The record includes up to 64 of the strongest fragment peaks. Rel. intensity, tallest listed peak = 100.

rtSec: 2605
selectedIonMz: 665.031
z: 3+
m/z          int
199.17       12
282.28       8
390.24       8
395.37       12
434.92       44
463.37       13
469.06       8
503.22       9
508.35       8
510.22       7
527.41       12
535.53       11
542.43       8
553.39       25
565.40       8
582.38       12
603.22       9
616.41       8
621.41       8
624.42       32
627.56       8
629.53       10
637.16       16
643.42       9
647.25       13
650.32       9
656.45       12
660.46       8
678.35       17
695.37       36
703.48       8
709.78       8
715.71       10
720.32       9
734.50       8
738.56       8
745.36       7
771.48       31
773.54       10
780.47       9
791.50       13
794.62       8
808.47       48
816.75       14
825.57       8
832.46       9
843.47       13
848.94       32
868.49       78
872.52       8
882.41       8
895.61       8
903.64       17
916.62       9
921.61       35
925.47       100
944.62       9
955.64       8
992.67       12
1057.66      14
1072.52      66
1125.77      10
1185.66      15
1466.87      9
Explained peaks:
  553.39 y5
  771.48 y7 +FA
  868.49 y8 +P
  434.92 y8++
  925.47 y9 +G
  463.37 y9++
  1072.52 y10 +F
  1185.66 y11 +L
  650.32 y12++ +L
  1466.87 y14 +PA
  527.41 b5
  695.37 b7 +PA
  808.47 b8 +L
  921.61 b9 +L
  1125.77 b11 +FG
  510.22 b5-NH3
  678.35 b7-NH3
  791.50 b8-NH3
  199.17 a2
  780.47 a8
  624.42 y6 or b6
Best match: IINGEPALLFGPFAGFTTK
Reliability: 99%
Calculated monoisotopic mass: 1992.0720 Da; Share of listed intensity explained: 59%; Bond coverage: 8 of 18

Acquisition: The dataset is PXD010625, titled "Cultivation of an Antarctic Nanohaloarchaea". Sample details: run type: fraction series; organism: Candidatus Nanohaloarchaeum antarcticus with Halorubrum lacusprofundi (enrichment co-culture); material: cells (whole cell protein extract); extract: SDS-PAGE gel slice, in-gel trypsin digest; fraction: gel slice below 52 kDa. Proteolysis was carried out with trypsin. Spectrometer: Orbitrap Fusion Lumos. Low-resolution MS/MS; allow 0.5 m/z on fragment masses.